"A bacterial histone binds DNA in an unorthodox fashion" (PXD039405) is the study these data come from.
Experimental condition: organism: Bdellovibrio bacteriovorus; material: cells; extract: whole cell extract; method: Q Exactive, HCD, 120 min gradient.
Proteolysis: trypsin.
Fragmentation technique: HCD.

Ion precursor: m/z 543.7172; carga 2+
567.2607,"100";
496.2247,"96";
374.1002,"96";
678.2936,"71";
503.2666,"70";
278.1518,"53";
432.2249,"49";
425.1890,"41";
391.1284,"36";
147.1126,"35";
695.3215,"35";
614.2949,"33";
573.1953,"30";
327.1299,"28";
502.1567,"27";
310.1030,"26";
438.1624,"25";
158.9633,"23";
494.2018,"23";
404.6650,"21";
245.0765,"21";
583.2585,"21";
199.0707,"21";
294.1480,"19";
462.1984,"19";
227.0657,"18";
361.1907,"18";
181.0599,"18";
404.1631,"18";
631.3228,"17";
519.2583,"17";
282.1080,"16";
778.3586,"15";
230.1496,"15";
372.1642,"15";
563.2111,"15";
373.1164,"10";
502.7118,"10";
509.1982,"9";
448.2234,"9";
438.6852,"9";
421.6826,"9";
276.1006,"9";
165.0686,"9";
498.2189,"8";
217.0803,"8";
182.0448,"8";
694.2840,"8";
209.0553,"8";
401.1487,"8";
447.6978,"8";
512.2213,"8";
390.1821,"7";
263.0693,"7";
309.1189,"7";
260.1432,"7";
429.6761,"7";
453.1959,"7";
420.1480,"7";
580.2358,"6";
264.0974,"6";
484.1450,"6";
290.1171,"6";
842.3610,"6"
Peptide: EDM[Oxidation]QAAM[Oxidation]MK
Probability: 65%
Close rivals: EDM[Oxidation]QAAMM[Oxidation]K, probability 35%
Neutral mass: 1085.420 Da
Annotation under the best match:
- y1+, 147.1126
- y2+, 278.1518
- y3+, 425.1890
- y4+, 496.2247
- y5+, 567.2607
- y6+, 695.3215
- y7+, 842.3610
- y7++, 421.6826
- b2+, 245.0765
- y2-H2O+, 260.1432
- y3-CH4SO+, 361.1907
- y4-CH4SO+, 432.2249
- y5-CH4SO+, 503.2666
- y6-CH4SO+, 631.3228
- y6-NH3+, 678.2936
- y7-CH4SO+, 778.3586
- b2-H2O+, 227.0657
- b3-H2O+, 374.1002
- b4-H2O+, 502.1567
- b5-H2O+, 573.1953
- a2+, 217.0803
- DM[Oxidation] internal, 263.0693
- M[Oxidation]Q internal, 276.1006
- AAM[Oxidation] internal, 290.1171
- DM[Oxidation]Q internal, 391.1284